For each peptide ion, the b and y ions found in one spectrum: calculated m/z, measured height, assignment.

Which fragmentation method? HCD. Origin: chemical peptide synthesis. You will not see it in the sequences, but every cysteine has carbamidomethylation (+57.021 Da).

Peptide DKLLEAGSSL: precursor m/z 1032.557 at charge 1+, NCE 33
219.134=0.17 = y2
244.129=0.68 = b2
306.166=0.06 = y3
357.213=1.00 = b3
363.187=0.05 = y4
434.225=0.23 = y5
470.297=0.68 = b4
563.267=0.20 = y6
599.340=0.68 = b5
670.377=0.56 = b6
676.351=0.16 = y7
727.398=0.30 = b7
789.435=0.04 = y8
814.430=0.30 = b8
901.463=0.17 = b9
917.530=0.09 = y9

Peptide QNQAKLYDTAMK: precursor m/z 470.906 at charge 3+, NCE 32
147.113=0.58 = y1
225.623=0.02 = y4(2+)
243.109=0.23 = b2
278.153=0.56 = y2
349.190=0.31 = y3
364.668=0.02 = y6(2+)
371.167=0.06 = b3
421.210=0.02 = y7(2+)
450.238=0.73 = y4
485.257=0.16 = y8(2+)
520.776=0.13 = y9(2+)
565.265=1.00 = y5
567.283=0.08 = b10(2+)
584.805=0.07 = y10(2+)
641.827=0.12 = y11(2+)
728.328=1.00 = y6
841.412=0.56 = y7
969.507=0.09 = y8
1040.544=0.07 = y9

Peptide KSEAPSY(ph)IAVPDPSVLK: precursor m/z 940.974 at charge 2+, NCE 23
147.113=0.02 = y1
260.197=0.08 = y2
345.177=0.03 = b3
416.214=0.18 = b4
543.350=1.00 = y5
733.371=0.08 = y13(2+)
755.430=0.68 = y7
768.889=0.02 = y14(2+)
843.328=0.04 = b7
854.498=0.09 = y8
867.921=0.06 = b16(2+)
876.926=0.06 = y16(2+)
925.535=0.08 = y9
956.412=0.08 = b8
1027.450=0.08 = b9
1038.619=0.03 = y10
1126.518=0.74 = b10
1338.598=0.74 = b12
1465.734=0.24 = y13
1536.771=0.05 = y14
1621.751=0.02 = b15
1752.846=0.02 = y16

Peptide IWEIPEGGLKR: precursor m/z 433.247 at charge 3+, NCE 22
175.119=0.01 = y1
265.674=0.08 = y5(2+)
300.171=0.31 = b2
378.722=1.00 = y7(2+)
429.213=0.11 = b3
435.264=0.27 = y8(2+)
499.785=0.83 = y9(2+)
530.341=0.04 = y5
542.297=0.01 = b4
592.825=0.53 = y10(2+)
659.383=0.01 = y6
756.436=0.23 = y7
869.520=0.02 = y8

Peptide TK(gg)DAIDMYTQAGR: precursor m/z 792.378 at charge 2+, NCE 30
175.119=0.05 = y1
232.140=0.07 = y2
303.178=0.08 = y3
344.193=0.21 = b2
431.236=0.08 = y4
459.220=0.18 = b3
530.257=0.13 = b4
532.284=0.21 = y5
643.341=0.13 = b5
695.347=0.25 = y6
741.854=0.10 = y12(2+)
758.368=0.04 = b6
826.388=0.38 = y7
889.408=0.03 = b7
941.415=0.91 = y8
1052.472=0.03 = b8
1054.499=0.40 = y9
1125.536=0.44 = y10
1240.563=1.00 = y11

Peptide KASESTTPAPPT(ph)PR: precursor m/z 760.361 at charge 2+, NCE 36
175.119=0.11 = y1
200.139=0.06 = b2
272.172=1.00 = y2
647.291=0.15 = y5
705.341=0.13 = b7
815.381=0.15 = y7
873.431=0.14 = b9

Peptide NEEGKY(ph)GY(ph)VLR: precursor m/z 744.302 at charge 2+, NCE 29
175.119=0.54 = y1
244.093=0.59 = b2
288.203=0.24 = y2
373.135=0.27 = b3
387.271=0.21 = y3
529.727=0.27 = y7(2+)
558.238=0.87 = y8(2+)
622.759=0.75 = y9(2+)
687.323=0.82 = y5
801.281=0.12 = b6
930.352=1.00 = y6
1058.447=0.19 = y7
1115.469=0.64 = y8
1200.401=0.08 = b9
1313.485=0.10 = b10

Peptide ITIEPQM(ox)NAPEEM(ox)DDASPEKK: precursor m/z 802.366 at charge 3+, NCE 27
147.113=0.02 = y1
215.139=0.37 = b2
275.208=0.05 = y2
328.223=0.03 = b3
457.266=0.14 = b4
501.303=0.12 = y4
518.734=0.02 = y9(2+)
583.256=0.02 = y10(2+)
588.335=0.04 = y5
659.372=0.06 = y6
696.303=0.16 = y12(2+)
731.822=0.04 = y13(2+)
774.399=0.05 = y7
788.843=0.03 = y14(2+)
862.361=0.05 = y15(2+)
889.426=0.04 = y8
926.390=0.02 = y16(2+)
974.917=1.00 = y17(2+)
1014.492=0.03 = b9
1036.462=0.03 = y9
1039.438=0.16 = y18(2+)
1095.980=0.15 = y19(2+)
1146.504=0.08 = y20(2+)
1165.504=0.02 = y10
1391.599=0.15 = y12
1462.637=0.02 = y13
1576.680=0.01 = y14

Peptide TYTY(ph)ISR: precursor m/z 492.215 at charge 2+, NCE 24
175.119=0.02 = y1
262.151=0.04 = y2
265.118=0.21 = b2
360.160=0.10 = y5(2+)
366.166=0.02 = b3
375.235=0.04 = y3
441.691=0.12 = y6(2+)
609.196=0.01 = b4
618.265=0.15 = y4
719.312=1.00 = y5
882.376=0.05 = y6

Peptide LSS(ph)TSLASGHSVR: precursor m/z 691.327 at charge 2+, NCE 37
175.119=1.00 = y1
201.123=0.70 = b2
274.187=0.93 = y2
642.332=0.38 = y6
713.369=0.34 = y7
826.453=0.14 = y8
913.485=0.21 = y9

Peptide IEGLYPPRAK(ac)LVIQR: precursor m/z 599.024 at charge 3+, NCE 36
175.119=0.10 = y1
243.134=0.14 = b2
300.155=0.20 = b3
303.178=0.01 = y2
513.333=0.02 = y8(2+)
561.859=0.08 = y9(2+)
610.385=0.65 = y10(2+)
628.414=0.02 = y5
691.917=0.42 = y11(2+)
748.459=0.06 = y12(2+)
776.970=1.00 = y13(2+)
841.491=0.41 = y14(2+)
869.557=0.05 = y7

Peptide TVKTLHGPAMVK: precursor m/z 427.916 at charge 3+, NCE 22
147.113=0.09 = y1
201.123=0.15 = b2
301.670=0.03 = y6(2+)
340.708=0.15 = b6(2+)
369.219=0.06 = b7(2+)
370.200=0.09 = y7(2+)
453.264=0.06 = b9(2+)
477.265=0.09 = y9(2+)
518.784=0.09 = b10(2+)
541.313=1.00 = y10(2+)
545.312=0.09 = y5
568.318=0.06 = b11(2+)
590.847=0.09 = y11(2+)
602.333=0.24 = y6